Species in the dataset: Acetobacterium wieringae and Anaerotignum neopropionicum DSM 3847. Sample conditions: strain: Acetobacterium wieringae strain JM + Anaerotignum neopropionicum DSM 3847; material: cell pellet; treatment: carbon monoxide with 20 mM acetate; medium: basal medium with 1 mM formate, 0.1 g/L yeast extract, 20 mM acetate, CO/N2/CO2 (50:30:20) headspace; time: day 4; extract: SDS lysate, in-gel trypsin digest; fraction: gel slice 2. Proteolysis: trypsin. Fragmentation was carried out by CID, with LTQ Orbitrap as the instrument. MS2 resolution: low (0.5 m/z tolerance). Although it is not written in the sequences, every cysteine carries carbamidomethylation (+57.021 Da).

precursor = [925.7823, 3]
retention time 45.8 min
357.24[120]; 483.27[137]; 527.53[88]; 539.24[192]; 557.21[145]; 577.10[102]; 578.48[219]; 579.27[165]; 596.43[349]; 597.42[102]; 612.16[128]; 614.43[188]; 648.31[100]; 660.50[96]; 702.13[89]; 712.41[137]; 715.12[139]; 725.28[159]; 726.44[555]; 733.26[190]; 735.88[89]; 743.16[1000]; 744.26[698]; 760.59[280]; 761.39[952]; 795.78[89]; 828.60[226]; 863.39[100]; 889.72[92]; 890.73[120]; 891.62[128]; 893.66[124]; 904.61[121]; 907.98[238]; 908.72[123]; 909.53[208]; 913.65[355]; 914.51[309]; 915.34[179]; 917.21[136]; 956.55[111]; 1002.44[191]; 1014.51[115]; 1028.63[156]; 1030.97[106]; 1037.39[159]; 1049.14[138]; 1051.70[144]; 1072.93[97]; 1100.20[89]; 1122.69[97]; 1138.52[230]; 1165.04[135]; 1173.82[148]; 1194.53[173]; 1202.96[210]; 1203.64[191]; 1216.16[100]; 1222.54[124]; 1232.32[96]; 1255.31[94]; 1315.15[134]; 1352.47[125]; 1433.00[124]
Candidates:
1. GSLIEMAGYESTLSNTENSITESITK (0.90)
Modified residues: none
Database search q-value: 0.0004
Order not fixed by the main ion series: G1-I4, E5-M6, G8-E10, S11-L13, S14-N15, T16-T21, E22-T25
Explained peaks: 712.41 [y13(2+)], 863.39 [y16(2+)], 1037.39 [y19(2+)], 1072.93 [y20(2+)], 1100.20 [b21(2+)], 1138.52 [b11 or y21(2+)], 1202.96 [y22(2+)], 1222.54 [y11], 1315.15 [b25(2+)], 1352.47 [b13]